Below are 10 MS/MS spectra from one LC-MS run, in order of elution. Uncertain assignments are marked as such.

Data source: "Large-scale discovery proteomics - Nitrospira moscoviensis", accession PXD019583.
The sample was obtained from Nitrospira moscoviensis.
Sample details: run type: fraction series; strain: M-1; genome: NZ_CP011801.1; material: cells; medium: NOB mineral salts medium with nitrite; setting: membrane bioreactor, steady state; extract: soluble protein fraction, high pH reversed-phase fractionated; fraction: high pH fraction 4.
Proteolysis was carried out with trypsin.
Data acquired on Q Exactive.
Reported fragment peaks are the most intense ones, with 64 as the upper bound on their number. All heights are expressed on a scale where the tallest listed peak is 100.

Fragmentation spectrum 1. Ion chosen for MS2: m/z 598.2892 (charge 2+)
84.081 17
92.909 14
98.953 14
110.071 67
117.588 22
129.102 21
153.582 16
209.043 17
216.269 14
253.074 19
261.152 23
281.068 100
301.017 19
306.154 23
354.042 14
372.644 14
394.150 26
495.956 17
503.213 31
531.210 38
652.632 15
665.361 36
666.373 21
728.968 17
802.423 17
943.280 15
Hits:
* C(+39.99)HLHPAHVGGK (possible, 40%)
* another sequence or form (possible, 60%)
Matched peaks:
* 261.152 = y3
* 665.361 = y7
* 802.423 = y8
* 281.068 = b2
* 394.150 = b3
* 531.210 = b4
* 129.102 = y1-H2O
* 253.074 = a2
* 503.213 = a4
* 306.154 = internal-HPA
* 84.081 = Imm-K-NH3
* 110.071 = Imm-H

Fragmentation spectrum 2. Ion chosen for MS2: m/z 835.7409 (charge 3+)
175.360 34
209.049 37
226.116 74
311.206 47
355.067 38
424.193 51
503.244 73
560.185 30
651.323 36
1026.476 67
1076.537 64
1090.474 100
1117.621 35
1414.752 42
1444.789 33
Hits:
* AGHSAPAKGDLAPGAIPAM(+15.99)AGGSPGKDS with an M+1 precursor (possible, 60%)
* another sequence or form (possible, 40%)
Matched peaks:
* 503.244 = y5
* 1090.474 = y12
* 424.193 = b5
* 1076.537 = b12
* 651.323 = b15^2
* 1414.752 = b16
* 1026.476 = y12-CH4SO
* 226.116 = internal-APG

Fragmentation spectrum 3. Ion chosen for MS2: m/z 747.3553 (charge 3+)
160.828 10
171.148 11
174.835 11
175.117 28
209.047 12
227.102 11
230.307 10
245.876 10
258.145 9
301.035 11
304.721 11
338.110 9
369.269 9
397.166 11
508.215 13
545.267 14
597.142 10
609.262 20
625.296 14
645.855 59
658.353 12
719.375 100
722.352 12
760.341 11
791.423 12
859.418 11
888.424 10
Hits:
* ATKDSEAGVMPSETLLTEM(+15.99)GR with an M+1 precursor (probable, 90%)
Explained intensity: 27%
Protein's organism: Nitrospira moscoviensis
Matched peaks:
* 175.117 = y1
* 508.215 = y4
* 609.262 = y5
* 722.352 = y6
* 625.296 = y11^2
* 760.341 = b8
* 859.418 = b9
* 545.267 = y5-CH4SO

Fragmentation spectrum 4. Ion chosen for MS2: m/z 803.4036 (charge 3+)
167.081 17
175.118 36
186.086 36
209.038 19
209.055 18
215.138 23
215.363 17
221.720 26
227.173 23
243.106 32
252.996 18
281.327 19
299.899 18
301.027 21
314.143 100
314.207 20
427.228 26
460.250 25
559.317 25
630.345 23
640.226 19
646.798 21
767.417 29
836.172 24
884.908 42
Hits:
* ANQLLVEIDHTDYQHAVNQAK with an M+1 precursor (probable, 90%)
Explained intensity: 53%
Protein's organism: Nitrospira moscoviensis
Matched peaks:
* 460.250 = y4
* 559.317 = y5
* 630.345 = y6
* 767.417 = y7
* 884.908 = y15^2
* 186.086 = b2
* 314.143 = b3
* 427.228 = b4
* 227.173 = internal-LL
* 243.106 = internal-NQ

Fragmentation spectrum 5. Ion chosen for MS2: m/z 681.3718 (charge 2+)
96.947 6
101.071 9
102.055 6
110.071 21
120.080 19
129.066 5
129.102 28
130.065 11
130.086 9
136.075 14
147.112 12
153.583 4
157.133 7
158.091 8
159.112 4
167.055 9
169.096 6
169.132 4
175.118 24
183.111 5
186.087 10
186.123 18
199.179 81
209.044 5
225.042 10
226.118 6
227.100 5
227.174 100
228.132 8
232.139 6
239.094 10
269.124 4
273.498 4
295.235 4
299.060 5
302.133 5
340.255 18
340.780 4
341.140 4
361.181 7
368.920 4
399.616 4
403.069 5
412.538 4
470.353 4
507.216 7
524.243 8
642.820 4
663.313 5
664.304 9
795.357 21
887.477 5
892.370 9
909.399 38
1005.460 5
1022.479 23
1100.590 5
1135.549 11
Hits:
* ILIINN(+0.98)GVYGER (probable, 95%)
Explained intensity: 54%
Protein's organism: Nitrospira moscoviensis
Matched peaks:
* 175.118 = y1
* 361.181 = y3
* 524.243 = y4
* 795.357 = y7
* 909.399 = y8
* 1022.479 = y9
* 227.174 = b2
* 340.255 = b3
* 158.091 = y1-NH3
* 507.216 = y4-NH3
* 892.370 = y8-NH3
* 1005.460 = y9-NH3
* 199.179 = a2
* 228.132 = internal-IN
* 102.055 = Imm-E
* 136.075 = Imm-Y

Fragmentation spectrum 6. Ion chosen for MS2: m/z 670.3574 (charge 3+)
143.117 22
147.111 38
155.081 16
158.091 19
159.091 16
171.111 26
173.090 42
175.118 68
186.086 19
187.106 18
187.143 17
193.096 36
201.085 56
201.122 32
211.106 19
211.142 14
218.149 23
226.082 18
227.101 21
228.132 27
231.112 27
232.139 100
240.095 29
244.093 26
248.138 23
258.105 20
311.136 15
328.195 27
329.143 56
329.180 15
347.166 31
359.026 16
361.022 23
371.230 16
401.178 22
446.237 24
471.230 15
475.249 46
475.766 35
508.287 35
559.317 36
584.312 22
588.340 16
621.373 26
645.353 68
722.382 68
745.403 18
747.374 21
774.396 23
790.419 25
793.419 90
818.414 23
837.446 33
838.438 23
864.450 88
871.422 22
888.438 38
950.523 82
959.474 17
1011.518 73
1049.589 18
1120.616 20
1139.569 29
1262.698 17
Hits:
* IGVTHITLDVANEGIEQAK with an M+1 precursor (confident, 99%)
Explained intensity: 35%
Protein's organism: Nitrospira moscoviensis
Matched peaks:
* 147.111 = y1
* 218.149 = y2
* 475.249 = y4
* 588.340 = y5
* 645.353 = y6
* 774.396 = y7
* 888.438 = y8
* 959.474 = y9
* 171.111 = b2
* 371.230 = b4
* 508.287 = b5
* 621.373 = b6
* 950.523 = b9
* 475.766 = b9^2
* 1049.589 = b10
* 1120.616 = b11
* 201.122 = y2-NH3
* 328.195 = y3-H2O
* 329.180 = y3-NH3
* 871.422 = y8-NH3
* 471.230 = y9-H2O^2
* 143.117 = a2
* 329.143 = internal-EQA

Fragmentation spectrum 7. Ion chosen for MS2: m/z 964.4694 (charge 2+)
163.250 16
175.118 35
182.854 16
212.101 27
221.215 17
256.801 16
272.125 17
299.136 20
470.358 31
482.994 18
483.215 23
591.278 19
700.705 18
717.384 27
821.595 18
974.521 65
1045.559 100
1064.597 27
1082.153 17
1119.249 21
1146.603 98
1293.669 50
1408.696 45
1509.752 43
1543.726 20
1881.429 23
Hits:
* GTASTTDFTAGSIQETLAR with an M+1 precursor (probable, 90%)
Explained intensity: 62%
Protein's organism: Nitrospira moscoviensis
Matched peaks:
* 175.118 = y1
* 717.384 = y6
* 974.521 = y9
* 1045.559 = y10
* 1146.603 = y11
* 1293.669 = y12
* 1408.696 = y13
* 1509.752 = y14
* 212.101 = b3-H2O
* 299.136 = b4-H2O

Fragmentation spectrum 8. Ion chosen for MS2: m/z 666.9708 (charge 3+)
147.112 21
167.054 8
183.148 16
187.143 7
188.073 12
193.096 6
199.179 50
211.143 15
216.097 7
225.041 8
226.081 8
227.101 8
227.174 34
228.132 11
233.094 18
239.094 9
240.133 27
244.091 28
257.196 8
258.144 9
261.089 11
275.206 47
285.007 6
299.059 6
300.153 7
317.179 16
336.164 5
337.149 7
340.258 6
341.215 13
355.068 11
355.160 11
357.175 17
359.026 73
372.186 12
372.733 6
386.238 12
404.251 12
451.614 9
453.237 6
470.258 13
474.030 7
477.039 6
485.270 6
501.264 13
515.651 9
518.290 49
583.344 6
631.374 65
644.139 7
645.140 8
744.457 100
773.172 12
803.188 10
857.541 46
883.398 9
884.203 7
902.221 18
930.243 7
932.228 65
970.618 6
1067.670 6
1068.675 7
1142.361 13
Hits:
* MEC(+57.02)SLEEPLILINEKK, carrying an iron(III) ion in place of three protons (+52.911 Da) at an undetermined site (probable, 90%)
Protein's organism: Nitrospira moscoviensis
Matched peaks:
* 147.112 = y1
* 275.206 = y2
* 404.251 = y3
* 518.290 = y4
* 631.374 = y5
* 744.457 = y6
* 372.733 = y6^2
* 857.541 = y7
* 970.618 = y8
* 1067.670 = y9
* 261.089 = b2
* 803.188 = b6
* 932.228 = b7
* 1142.361 = b9
* 257.196 = y2-H2O
* 386.238 = y3-H2O
* 501.264 = y4-NH3
* 233.094 = a2
* 183.148 = internal-PL-CO
* 199.179 = internal-LI-CO
* 211.143 = internal-PL
* 216.097 = internal-NE-CO
* 226.081 = internal-NE-H2O
* 227.101 = internal-EP
* 227.174 = internal-LI
* 228.132 = internal-IN
* 240.133 = internal-EK-H2O
* 244.091 = internal-NE
* 258.144 = internal-EK
* 340.258 = internal-LIL
* 341.215 = internal-LIN
* 357.175 = internal-INE
* 372.186 = internal-NEK
* 470.258 = internal-LINE
* 485.270 = internal-INEK
* 1068.675 = y9 M+1

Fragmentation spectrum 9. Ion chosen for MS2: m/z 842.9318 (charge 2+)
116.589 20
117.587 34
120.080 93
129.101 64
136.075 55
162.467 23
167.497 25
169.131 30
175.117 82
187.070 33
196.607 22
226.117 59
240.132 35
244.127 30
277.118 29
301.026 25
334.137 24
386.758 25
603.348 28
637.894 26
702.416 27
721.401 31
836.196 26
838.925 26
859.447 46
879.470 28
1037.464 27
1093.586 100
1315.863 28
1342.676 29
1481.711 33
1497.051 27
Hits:
* EGFEKDYIVSVLER with an M+1 precursor (probable, 85%)
* another sequence or form (unlikely, 15%)
Explained intensity: 37%
Protein's organism: Nitrospira moscoviensis
Matched peaks:
* 175.117 = y1
* 603.348 = y5
* 702.416 = y6
* 1093.586 = y9
* 187.070 = b2
* 334.137 = b3
* 120.080 = Imm-F
* 136.075 = Imm-Y

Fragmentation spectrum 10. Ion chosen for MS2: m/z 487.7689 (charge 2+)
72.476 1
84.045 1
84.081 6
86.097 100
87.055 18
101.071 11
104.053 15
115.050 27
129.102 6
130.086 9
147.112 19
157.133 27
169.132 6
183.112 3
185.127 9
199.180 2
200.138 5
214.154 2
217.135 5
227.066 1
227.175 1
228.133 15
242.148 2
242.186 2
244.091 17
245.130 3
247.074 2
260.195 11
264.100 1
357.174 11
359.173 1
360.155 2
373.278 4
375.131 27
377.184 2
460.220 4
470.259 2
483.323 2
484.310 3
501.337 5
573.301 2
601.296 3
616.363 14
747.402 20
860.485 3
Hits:
* (+43.01)-ALMDQIIK (probable, 85%)
* another sequence or form (unlikely, 15%)
Explained intensity: 86%
Protein's organism: Nitrospira moscoviensis
Matched peaks:
* 147.112 = y1
* 260.195 = y2
* 373.278 = y3
* 501.337 = y4
* 616.363 = y5
* 747.402 = y6
* 860.485 = y7
* 115.050 = b1
* 228.133 = b2
* 359.173 = b3
* 129.102 = y1-H2O
* 130.086 = y1-NH3
* 242.186 = y2-H2O
* 483.323 = y4-H2O
* 484.310 = y4-NH3
* 87.055 = a1
* 200.138 = a2
* 199.180 = internal-II-CO
* 214.154 = internal-QI-CO
* 217.135 = internal-LM-CO
* 227.175 = internal-II
* 242.148 = internal-QI
* 244.091 = internal-DQ
* 245.130 = internal-LM
* 247.074 = internal-MD
* 357.174 = internal-DQI
* 360.155 = internal-LMD
* 375.131 = internal-MDQ
* 470.259 = internal-DQII
* 84.045 = Imm-Q-NH3
* 84.081 = Imm-K-NH3
* 86.097 = Imm-L/I
* 101.071 = Imm-Q
* 104.053 = Imm-M